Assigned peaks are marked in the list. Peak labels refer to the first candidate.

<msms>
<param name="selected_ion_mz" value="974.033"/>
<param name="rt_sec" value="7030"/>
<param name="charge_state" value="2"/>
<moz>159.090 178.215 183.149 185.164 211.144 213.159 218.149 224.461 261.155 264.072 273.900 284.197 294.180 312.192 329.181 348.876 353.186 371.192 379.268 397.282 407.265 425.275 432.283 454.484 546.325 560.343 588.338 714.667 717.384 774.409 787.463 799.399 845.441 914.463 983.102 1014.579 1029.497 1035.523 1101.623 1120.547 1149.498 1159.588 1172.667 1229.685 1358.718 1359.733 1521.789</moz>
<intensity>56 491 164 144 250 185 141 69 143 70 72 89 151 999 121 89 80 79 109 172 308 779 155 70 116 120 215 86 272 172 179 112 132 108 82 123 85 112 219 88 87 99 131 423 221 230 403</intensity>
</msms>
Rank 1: no confident match
Measured neutral mass: 1946.051 Da

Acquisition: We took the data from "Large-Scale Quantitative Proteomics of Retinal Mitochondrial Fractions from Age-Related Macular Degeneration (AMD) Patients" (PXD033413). Sample source (organism): Homo sapiens. Sample details: material: retinal pigment epithelium, organelle-enriched fraction; clinical group: early AMD (Minnesota Grading System stage 2). The proteins had been digested by trypsin. Spectra from Orbitrap Fusion Lumos.